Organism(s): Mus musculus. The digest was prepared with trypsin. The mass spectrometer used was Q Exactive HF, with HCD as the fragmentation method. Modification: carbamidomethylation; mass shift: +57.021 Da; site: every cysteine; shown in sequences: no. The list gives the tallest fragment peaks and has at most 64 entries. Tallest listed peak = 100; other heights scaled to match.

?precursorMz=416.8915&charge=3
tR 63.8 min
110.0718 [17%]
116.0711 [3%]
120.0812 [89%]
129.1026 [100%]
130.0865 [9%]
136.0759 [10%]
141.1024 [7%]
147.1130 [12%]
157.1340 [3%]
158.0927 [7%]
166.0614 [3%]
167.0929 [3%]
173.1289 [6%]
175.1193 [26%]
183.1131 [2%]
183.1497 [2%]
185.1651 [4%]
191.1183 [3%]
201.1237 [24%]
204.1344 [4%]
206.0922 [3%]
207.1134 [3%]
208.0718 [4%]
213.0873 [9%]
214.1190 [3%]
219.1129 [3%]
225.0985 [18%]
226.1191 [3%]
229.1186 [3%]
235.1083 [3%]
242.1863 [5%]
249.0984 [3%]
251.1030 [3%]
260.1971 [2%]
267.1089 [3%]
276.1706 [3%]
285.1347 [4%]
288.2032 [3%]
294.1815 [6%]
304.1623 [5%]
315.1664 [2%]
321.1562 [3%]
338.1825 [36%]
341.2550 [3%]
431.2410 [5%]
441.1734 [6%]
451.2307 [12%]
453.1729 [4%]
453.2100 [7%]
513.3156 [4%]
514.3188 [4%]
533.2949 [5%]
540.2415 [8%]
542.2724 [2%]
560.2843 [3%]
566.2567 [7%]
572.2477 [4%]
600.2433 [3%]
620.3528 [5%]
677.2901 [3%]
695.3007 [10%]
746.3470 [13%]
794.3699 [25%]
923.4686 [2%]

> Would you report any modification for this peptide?
No.

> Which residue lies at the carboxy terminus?
R, arginine.

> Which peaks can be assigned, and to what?
- 120.0812: F immonium
- 158.0927: y1-NH3
- 175.1193: y1
- 214.1190: b3
- 226.1191: y3²⁺
- 304.1623: y2
- 341.2550: int. VLK
- 451.2307: y3
- 566.2567: y4
- 677.2901: y5-H2O
- 695.3007: y5
- 794.3699: y6

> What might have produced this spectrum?
1. GGVLKVEDFER 99%

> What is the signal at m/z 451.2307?
The peak at m/z 451.2307 is assigned to y3, which represents the last 3 residues (FER), charge 1+.

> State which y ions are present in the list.
y1, y2, y3, y4, y5 and y6.

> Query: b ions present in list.
b3.

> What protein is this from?
Ectonucleoside triphosphate diphosphohydrolase 5 (Entpd5, Q9WUZ9), residues 346 to 356.